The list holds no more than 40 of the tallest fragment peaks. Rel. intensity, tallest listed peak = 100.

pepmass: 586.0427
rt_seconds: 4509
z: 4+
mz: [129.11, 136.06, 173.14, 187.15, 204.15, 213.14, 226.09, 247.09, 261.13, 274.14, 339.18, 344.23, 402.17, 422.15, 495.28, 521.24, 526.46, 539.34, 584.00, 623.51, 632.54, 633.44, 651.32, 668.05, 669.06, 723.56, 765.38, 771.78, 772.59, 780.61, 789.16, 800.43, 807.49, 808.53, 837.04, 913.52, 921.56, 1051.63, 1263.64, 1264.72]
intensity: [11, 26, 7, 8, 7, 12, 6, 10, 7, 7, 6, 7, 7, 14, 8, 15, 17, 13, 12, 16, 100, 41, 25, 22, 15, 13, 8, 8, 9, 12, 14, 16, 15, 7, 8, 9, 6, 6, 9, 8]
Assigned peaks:
204.15: y2 +GK
807.49: y6
1051.63: y8 +ML
584.00: y9 2+ +D
1263.64: y10 +P
632.54: y10 2+
422.15: y10 3+
668.05: y11 2+ +A
789.16: y13 2+ +NQ
539.34: b4
765.38: b6 +LL
129.11: y1-H2O
187.15: y2-NH3
623.51: y10-H2O 2+
521.24: b4-H2O
247.09: a2
526.46: y8 2+ or y13 3+
136.06: immonium Y
808.53: y6 M+1
1264.72: y10 M+1
Candidate peptides: {"(-17.03)-QYYTLLNQAPDMLHRFYGK": 0.90}
Theoretical neutral mass: 2340.1361 Da | Mass error: +2.4 ppm | Backbone bonds with an ion: 8 of 18 | Neutral mass: 2340.142 Da

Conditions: Sample organism: Homo sapiens. Proteins were cut into peptides with trypsin. Spectra were acquired by HCD fragmentation; the instrument was Orbitrap Fusion. Fragment m/z values are accurate only to about 0.5.